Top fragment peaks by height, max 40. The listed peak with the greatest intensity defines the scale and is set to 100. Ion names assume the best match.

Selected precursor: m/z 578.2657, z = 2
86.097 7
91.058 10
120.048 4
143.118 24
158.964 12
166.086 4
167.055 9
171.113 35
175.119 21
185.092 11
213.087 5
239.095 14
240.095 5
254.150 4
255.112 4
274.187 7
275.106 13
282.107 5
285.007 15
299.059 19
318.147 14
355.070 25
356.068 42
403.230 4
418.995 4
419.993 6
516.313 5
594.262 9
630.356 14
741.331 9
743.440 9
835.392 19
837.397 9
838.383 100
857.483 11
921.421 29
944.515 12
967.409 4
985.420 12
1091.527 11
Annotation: 175.119 -> y1, 594.262 -> y4, 741.331 -> y5, 838.383 -> y6, 985.420 -> y7, 171.113 -> b2, 318.147 -> b3, 921.421 -> y7-64, 967.409 -> y7-18, 254.150 -> b3-64, 143.118 -> a2
Candidates: {"AVM(+15.99)PFNW(+3.99)DR": "fairly confident, 85%"}
Chemical formula: C51H74N14O15S
Calculated monoisotopic mass: 1154.5179 Da
Mass error: -0.9 ppm
Share of listed intensity explained: 45%
Cleavages seen: 5 of 8
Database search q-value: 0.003
Measured neutral mass: 1154.517 Da
Order not fixed by the main ion series: A1-V2, N6-D8

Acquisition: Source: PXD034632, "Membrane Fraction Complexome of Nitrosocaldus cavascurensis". The sample was obtained from Candidatus Nitrosocaldus cavascurensis. Sample conditions: material: cell membrane fraction; medium: freshwater medium with 1 mM ammonium chloride and 1 mM pyruvate; setting: bioreactor batch culture at 68 °C, pH 7.0; extract: n-dodecyl-beta-D-maltoside solubilized membrane proteins, blue-native PAGE gel bands. The digest was prepared with trypsin. Instrument | Q Exactive HF. Fragment m/z values are singly charged equivalents where a charge could be assigned, and as recorded otherwise.